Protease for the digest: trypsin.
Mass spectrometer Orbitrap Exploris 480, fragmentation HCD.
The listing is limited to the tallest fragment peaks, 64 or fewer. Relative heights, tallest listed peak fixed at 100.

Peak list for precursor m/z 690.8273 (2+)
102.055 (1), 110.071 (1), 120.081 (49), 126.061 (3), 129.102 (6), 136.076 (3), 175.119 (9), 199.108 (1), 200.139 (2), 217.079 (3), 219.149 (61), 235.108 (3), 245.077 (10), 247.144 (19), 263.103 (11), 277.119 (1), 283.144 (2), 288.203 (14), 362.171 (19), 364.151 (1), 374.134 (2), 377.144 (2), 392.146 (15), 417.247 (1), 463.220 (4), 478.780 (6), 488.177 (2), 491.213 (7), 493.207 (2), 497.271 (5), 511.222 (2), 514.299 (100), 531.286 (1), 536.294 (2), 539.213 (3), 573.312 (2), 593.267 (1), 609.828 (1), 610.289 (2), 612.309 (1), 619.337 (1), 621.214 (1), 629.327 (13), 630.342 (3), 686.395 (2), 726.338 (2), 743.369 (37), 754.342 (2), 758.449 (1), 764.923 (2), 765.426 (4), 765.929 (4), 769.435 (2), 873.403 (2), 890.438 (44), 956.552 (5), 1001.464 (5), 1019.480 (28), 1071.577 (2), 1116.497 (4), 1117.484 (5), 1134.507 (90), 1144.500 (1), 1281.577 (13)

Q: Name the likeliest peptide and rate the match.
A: VFDEFNDPELR
Estimated probability: 0.99

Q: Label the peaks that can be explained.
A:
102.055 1 imm(E)
110.071 1 ?
120.081 49 imm(F)
126.061 3 ?
129.102 6 ?
136.076 3 ?
175.119 9 y_1+
199.108 1 ?
200.139 2 ?
217.079 3 ?
219.149 61 a_2+
235.108 3 int FD-CO
245.077 10 int DE
247.144 19 b_2+
263.103 11 int FD
277.119 1 int EF
283.144 2 ?
288.203 14 y_2+
362.171 19 b_3+
364.151 1 ?
374.134 2 int FDE-H2O
377.144 2 int FND
392.146 15 int FDE
417.247 1 y_3+
463.220 4 a_4+
478.780 6 ?
488.177 2 ?
491.213 7 b_4+
493.207 2 ?
497.271 5 y_4-NH3+
511.222 2 ?
514.299 100 y_4+
531.286 1 ?
536.294 2 ?
539.213 3 int FDEF
573.312 2 ?
593.267 1 ?
609.828 1 ?
610.289 2 ?
612.309 1 ?
619.337 1 ?
621.214 1 ?
629.327 13 y_5+
630.342 3 ?
686.395 2 ?
726.338 2 y_6-NH3+
743.369 37 y_6+
754.342 2 ?
758.449 1 ?
764.923 2 ?
765.426 4 ?
765.929 4 ?
769.435 2 ?
873.403 2 y_7-NH3+
890.438 44 y_7+
956.552 5 ?
1001.464 5 y_8-H2O+
1019.480 28 y_8+
1071.577 2 ?
1116.497 4 y_9-H2O+
1117.484 5 y_9-NH3+
1134.507 90 y_9+
1144.500 1 ?
1281.577 13 y_10+
Likely also present: YFDPTKVLENR, charge 2, m/z 691.36; its peaks: y_4+ = 531.286 | y_6+ = 758.449 | y_8+ = 956.552 | y_9+ = 1071.577